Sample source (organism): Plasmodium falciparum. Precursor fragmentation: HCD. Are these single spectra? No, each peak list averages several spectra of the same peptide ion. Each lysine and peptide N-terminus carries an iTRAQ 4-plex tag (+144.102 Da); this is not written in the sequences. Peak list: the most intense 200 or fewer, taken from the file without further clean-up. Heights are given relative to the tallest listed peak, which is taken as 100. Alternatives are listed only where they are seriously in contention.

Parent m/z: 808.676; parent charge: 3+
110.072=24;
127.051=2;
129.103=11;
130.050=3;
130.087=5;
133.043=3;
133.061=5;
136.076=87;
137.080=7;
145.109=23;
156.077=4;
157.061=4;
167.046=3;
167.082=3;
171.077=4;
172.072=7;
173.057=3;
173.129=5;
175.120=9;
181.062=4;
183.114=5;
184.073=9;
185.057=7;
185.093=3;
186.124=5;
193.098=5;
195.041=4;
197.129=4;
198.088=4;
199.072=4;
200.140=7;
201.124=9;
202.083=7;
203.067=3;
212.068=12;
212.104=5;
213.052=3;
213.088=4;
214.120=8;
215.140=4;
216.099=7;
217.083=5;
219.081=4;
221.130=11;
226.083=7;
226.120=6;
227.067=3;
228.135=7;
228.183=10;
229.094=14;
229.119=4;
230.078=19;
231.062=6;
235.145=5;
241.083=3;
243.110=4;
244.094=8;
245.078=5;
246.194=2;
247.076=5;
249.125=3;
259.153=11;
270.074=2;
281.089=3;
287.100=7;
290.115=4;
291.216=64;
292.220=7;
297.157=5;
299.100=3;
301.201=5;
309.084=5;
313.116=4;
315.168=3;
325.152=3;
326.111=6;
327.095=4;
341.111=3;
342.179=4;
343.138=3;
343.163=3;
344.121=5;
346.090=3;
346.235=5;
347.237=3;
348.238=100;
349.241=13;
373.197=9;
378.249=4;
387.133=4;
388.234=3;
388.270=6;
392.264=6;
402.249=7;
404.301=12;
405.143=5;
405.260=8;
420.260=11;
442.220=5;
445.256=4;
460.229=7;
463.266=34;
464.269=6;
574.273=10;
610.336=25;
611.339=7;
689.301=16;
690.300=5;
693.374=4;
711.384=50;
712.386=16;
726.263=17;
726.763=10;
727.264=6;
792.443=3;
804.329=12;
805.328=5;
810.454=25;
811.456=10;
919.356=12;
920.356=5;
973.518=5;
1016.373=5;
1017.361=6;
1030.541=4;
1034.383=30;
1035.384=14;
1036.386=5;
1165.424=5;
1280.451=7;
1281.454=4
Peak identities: 291.22 y1 +K; 348.24 y2 +G; 463.27 y3 +D; 610.34 y4 +F; 711.38 y5 +T; 810.45 y6 +V; 973.52 y7 +Y; 1030.54 y8 +G; 259.15 b1 +N; 373.20 b2 +N; 460.23 b3 +S; 574.27 b4 +N; 689.30 b5 +D; 804.33 b6 +D; 919.36 b7 +D; 1034.38 b8 +D; 1165.42 b9 +M; 1280.45 b10 +D; 445.26 y3-H2O; 297.16 y4-NH3++; 693.37 y5-H2O; 792.44 y6-H2O; 442.22 b3-H2O; 1016.37 b8-H2O; 1017.36 b8-NH3; 172.07 NG internal; 173.06 DG internal; 173.13 VT-CO internal; 183.11 VT-H2O internal; 184.07 NS-H2O internal; 201.12 VT internal; 202.08 NS internal; 203.07 DD-CO internal; 219.08 DM-CO internal; 221.13 TF-CO internal; 230.08 ND internal; 231.06 DD internal; 247.08 DM internal; 249.13 TF internal; 287.10 DNG internal; 346.09 DDD internal; 136.08 immonium Y; 145.11 intact tag; 137.08 immonium Y M+1; 292.22 y1 M+1; 349.24 y2 M+1; 464.27 y3 M+1; 611.34 y4 M+1; 690.30 b5 M+1; 712.39 y5 M+1; 805.33 b6 M+1; 811.46 y6 M+1; 920.36 b7 M+1; 1035.38 b8 M+1; 1036.39 b8 M+2; 1281.45 b10 M+1
Rank 1: NNSNDDDDMDNGYVTFDGK
Reliability: 0.99
Elemental formula: C93[13C]6H146N26[15N]2O41S
Calculated mass: 2423.0063 Da